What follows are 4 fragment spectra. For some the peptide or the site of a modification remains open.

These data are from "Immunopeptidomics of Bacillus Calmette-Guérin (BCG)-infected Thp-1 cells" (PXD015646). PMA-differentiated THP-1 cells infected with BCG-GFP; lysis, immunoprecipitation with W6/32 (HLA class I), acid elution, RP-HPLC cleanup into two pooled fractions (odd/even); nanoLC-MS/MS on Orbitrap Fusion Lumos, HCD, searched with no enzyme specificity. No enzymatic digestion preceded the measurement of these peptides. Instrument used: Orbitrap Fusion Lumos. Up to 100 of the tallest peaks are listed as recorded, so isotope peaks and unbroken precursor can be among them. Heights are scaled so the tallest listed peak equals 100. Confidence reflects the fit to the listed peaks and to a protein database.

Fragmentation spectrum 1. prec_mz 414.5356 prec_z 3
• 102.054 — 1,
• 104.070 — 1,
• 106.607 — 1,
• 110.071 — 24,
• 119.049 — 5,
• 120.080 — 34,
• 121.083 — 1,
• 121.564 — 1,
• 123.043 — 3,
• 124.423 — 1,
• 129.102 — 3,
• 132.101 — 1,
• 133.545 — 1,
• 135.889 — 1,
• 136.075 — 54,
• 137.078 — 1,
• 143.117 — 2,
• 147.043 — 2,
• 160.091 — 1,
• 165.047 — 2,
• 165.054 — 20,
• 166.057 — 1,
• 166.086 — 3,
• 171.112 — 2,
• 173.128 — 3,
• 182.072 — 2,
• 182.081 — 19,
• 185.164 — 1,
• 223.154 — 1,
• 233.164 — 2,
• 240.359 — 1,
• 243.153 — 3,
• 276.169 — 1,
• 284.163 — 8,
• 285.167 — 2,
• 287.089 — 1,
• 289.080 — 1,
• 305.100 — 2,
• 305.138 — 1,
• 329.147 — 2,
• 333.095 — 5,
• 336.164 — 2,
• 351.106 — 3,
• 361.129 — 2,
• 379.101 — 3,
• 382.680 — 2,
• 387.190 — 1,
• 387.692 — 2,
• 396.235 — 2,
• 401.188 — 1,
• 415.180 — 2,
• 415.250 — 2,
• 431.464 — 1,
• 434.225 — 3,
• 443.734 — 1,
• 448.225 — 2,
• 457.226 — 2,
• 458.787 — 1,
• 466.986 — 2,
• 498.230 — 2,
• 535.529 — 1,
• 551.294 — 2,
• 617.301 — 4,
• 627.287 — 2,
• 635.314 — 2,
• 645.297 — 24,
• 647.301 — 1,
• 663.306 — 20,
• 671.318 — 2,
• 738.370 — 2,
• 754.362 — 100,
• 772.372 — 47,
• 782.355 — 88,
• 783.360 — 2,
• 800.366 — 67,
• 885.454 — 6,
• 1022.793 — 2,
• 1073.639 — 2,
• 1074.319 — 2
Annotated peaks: no ion series assigned
Suggested sequence: no confident match
Precursor neutral mass: 1240.585 Da

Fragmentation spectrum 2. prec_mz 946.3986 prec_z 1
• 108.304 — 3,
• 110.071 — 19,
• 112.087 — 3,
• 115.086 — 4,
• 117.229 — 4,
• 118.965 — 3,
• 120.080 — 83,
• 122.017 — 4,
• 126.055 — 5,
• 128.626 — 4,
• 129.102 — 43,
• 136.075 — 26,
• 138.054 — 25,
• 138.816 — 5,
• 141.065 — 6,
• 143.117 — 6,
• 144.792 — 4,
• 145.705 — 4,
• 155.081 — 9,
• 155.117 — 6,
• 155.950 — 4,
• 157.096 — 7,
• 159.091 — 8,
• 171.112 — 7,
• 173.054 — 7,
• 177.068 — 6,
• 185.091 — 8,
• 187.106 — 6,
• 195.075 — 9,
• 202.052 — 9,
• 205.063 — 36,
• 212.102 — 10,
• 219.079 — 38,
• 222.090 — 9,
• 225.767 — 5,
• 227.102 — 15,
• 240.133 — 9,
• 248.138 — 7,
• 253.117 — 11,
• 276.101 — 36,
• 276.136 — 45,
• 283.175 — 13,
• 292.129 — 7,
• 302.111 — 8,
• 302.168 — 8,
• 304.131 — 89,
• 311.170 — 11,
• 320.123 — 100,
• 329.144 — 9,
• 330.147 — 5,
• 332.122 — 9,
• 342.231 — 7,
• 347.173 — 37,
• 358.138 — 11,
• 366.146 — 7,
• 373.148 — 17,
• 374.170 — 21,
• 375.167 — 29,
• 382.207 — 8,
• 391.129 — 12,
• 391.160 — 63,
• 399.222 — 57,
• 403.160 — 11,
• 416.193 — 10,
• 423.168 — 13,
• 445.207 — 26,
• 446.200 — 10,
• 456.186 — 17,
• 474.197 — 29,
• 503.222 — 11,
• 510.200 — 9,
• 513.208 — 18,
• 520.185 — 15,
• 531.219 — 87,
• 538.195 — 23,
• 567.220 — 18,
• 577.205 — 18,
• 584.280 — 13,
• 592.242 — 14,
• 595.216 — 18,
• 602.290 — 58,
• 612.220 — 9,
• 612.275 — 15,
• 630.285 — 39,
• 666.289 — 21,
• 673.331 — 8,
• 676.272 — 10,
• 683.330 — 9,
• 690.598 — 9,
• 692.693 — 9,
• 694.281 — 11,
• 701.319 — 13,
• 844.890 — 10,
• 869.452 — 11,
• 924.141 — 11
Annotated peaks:
m/z 253.12: y2
m/z 173.05: b2
m/z 320.12: b3
m/z 391.16: b4
m/z 538.20: b5
m/z 595.22: b6
m/z 694.28: b7
m/z 373.15: b4-H2O
m/z 474.20: b5-CH4SO
m/z 520.19: b5-H2O
m/z 531.22: b6-CH4SO
m/z 577.21: b6-H2O
m/z 630.29: b7-CH4SO
m/z 676.27: b7-H2O
m/z 701.32: b8-CH4SO
m/z 292.13: a3
m/z 510.20: a5
m/z 567.22: a6
m/z 666.29: a7
m/z 276.10: internal AM(ox)G
m/z 304.13: internal M(ox)GV
m/z 366.15: internal FAM(ox)
m/z 375.17: internal AM(ox)GV
m/z 423.17: internal GFAM(ox)
m/z 120.08: imm(F)
m/z 136.08: imm(Y)
Suggested sequence: DGFAM(ox)GVAY - fairly high
Monoisotopic mass: 945.3902 Da
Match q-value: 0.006
Protein match: WASH complex subunit 4 (WASHC4, Q2M389)
Precursor neutral mass: 945.391 Da

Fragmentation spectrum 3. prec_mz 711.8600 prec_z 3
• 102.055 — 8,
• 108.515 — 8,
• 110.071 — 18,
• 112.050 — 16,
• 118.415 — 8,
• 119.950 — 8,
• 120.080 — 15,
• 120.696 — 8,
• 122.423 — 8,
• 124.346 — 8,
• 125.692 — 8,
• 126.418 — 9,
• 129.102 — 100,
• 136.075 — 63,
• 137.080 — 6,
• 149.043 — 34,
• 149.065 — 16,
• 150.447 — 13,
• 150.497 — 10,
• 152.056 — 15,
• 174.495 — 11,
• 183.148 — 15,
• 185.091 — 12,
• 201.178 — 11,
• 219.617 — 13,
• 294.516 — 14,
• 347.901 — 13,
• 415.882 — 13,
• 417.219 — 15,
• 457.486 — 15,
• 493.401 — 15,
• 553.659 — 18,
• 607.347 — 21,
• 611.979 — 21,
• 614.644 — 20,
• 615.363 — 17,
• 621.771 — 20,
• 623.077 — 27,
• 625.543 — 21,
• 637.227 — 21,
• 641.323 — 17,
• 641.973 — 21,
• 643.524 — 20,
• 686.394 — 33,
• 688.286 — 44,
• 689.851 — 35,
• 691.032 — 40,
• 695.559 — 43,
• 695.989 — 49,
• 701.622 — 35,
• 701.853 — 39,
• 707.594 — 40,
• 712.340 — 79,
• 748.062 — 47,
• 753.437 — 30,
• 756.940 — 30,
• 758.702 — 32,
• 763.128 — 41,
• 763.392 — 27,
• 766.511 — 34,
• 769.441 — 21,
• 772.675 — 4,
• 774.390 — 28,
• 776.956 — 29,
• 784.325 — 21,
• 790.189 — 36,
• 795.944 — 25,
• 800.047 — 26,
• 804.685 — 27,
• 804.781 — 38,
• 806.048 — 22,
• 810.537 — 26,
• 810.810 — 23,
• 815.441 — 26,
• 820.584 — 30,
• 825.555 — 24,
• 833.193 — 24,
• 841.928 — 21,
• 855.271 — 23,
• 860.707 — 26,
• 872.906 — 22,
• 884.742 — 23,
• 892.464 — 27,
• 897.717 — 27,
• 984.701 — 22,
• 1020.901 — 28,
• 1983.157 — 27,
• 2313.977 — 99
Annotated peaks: no ion series assigned
Suggested sequence: no confident match
Precursor neutral mass: 2132.558 Da

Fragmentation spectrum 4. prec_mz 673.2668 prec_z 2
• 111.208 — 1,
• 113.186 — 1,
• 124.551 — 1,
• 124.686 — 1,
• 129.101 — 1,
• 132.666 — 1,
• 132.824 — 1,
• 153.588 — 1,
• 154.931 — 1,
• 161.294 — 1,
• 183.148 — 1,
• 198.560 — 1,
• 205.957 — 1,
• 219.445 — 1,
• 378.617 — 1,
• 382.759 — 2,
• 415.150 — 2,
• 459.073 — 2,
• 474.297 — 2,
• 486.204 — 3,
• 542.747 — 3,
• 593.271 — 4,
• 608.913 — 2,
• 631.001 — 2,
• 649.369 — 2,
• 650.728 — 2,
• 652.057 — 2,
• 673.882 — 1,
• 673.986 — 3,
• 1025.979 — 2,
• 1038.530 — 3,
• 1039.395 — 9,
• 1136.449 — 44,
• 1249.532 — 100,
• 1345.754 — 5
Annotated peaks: no ion series assigned
Suggested sequence: not identified
Precursor neutral mass: 1344.519 Da